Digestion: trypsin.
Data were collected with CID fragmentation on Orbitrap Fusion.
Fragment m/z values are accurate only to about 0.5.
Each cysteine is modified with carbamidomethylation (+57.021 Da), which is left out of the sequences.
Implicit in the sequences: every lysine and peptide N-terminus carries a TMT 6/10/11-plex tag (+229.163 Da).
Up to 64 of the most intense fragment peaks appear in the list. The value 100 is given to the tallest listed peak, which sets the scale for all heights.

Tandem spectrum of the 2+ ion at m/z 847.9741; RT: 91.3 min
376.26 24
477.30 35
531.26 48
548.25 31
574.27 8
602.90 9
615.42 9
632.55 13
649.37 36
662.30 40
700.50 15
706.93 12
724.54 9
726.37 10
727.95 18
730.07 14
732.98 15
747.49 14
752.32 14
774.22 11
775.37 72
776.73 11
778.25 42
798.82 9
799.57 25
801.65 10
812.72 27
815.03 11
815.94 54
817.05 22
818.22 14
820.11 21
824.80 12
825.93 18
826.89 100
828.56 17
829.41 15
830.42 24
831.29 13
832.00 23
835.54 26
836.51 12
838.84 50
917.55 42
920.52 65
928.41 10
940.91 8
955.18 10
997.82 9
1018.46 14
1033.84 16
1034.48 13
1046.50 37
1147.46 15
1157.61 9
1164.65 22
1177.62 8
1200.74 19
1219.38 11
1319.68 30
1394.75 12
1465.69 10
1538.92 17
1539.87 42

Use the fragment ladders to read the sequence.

The precursor at m/z 847.9741 with charge 2+ has a neutral mass of 1693.934 Da.

y-ion ladder, read starting at the C-terminus, from H2O plus a proton (19.018):
y1 376.26: +357.24 = K(+229.16)
y2 477.30: +101.04 = T
y3 548.25: +70.95 = A
y4 649.37: +101.12 = T
y5 778.25: +128.88 = E
y7 920.52: +142.27 = perhaps A + A
y9 1164.65: +244.13 = possibly D + E, or F + P, or L/I + M, or M(+15.99) + P (order not shown)
y11 1394.75: +230.10 = possibly D + D, or E + T, or M + V (order not shown)
Interval from the last y ion to the full peptide (MH+): 300.19 = A with the terminal +229.16

b series | from N-terminus | start H+ (1.007):
b? 531.26: +530.25 = possibly D + W, after taking off the terminal +229.16 (order not shown)
b? 662.30: +131.04 = M
b? 775.37: +113.07 = L/I
b? 917.55: +142.18 = perhaps A + A
b? 1046.50: +128.95 = E
b? 1147.46: +100.96 = T
b? 1319.68: +172.22 = possibly A + T, or D + G (order not shown)
Gap from the last b ion to MH+ - H2O: 357.25 = K(+229.16)

From these steps alone: A{230.10}ML{142.18}ETATK. L is written for L/I.

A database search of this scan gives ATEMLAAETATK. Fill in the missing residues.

- TE: calculated 230.090, observed 230.10
- AA: calculated 142.074, observed 142.18
Whole peptide: calculated 1693.933 Da, measured 1693.934.

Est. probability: 99%
Peak assignments: y_1 = 376.26; y_2 = 477.30; y_3 = 548.25; y_4 = 649.37; y_5 = 778.25; y_7 = 920.52; y_9 = 1164.65; y_11 = 1394.75; b_3 = 531.26; b_4 = 662.30; b_5 = 775.37; b_7 = 917.55; b_8 = 1046.50; b_9 = 1147.46; b_11 = 1319.68; a_5 = 747.49; p-18(2+) = 838.84